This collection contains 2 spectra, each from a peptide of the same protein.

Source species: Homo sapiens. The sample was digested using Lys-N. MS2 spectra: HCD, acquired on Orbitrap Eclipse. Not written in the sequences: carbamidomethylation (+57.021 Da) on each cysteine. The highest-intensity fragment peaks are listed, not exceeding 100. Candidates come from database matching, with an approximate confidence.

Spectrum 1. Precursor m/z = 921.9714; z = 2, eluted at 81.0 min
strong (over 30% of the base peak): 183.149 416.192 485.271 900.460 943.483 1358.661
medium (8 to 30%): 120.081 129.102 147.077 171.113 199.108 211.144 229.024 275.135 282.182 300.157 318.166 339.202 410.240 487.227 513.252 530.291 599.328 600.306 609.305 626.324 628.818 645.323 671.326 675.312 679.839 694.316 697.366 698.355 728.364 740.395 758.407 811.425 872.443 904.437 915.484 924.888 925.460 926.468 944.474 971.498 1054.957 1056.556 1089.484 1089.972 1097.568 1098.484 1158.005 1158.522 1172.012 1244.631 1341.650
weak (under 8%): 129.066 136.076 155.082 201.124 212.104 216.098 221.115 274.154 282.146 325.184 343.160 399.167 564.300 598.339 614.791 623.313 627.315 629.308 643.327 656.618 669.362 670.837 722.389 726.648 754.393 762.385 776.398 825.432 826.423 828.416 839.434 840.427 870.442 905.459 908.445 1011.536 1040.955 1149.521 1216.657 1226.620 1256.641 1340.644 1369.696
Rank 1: KSQSVDINAPGFNPLAGAG (0.99)
Annotation: 120.08 imm(F); 129.07 y2-H2O; 147.08 y2; 155.08 PG internal; 183.15 PL-CO internal; 199.11 b2-NH3; 211.14 PL internal; 212.10 NP internal; 216.10 SQ internal; 275.14 y4; 282.18 PLA internal; 325.18 NPL internal; 339.20 PLAG internal; 343.16 DIN internal; 410.24 PLAGA internal; 416.19 PGFN internal; 485.27 y6; 530.29 b5; 627.32 b6-H2O; 645.32 b6; 670.84 b13-H2O++; 671.33 b13-NH3++; 679.84 b13++; 728.36 b14++; 740.40 b7-H2O; 758.41 b7; 776.40 b15-NH3++; 811.43 b16-H2O++; 840.43 b17-NH3++; 872.44 b8; 900.46 y10; 915.48 a9; 925.46 b9-H2O; 926.47 b9-NH3; 943.48 b9; 971.50 y11; 1097.57 b11; 1226.62 b12-H2O; 1244.63 b12; 1340.64 b13-H2O; 1341.65 b13-NH3; 1358.66 b13

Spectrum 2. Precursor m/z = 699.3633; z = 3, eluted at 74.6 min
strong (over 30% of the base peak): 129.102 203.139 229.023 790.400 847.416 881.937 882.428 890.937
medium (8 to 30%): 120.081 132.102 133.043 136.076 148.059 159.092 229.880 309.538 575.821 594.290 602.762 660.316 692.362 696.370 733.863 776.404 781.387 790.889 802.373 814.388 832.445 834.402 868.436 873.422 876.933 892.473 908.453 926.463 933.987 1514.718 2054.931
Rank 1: KGTIEYTVESRDSLNSIAL (0.99)
Annotation: 132.10 y1; 136.08 imm(Y); 203.14 y2; 594.29 y11-NH3++; 692.36 b6; 733.86 b13++; 781.39 b14-H2O++; 790.40 b14++; 832.45 y8; 847.42 b15++; 881.94 b16-H2O++; 882.43 b16-NH3++; 890.94 b16++; 892.47 b8

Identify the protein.
Oxidation resistance protein 1 (OXR1, Q8N573).

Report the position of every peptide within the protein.
KSQSVDINAPGFNPLAGAG (13-31), KGTIEYTVESRDSLNSIAL (96-114).

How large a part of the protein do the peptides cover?
38 of 874 residues covered (4%).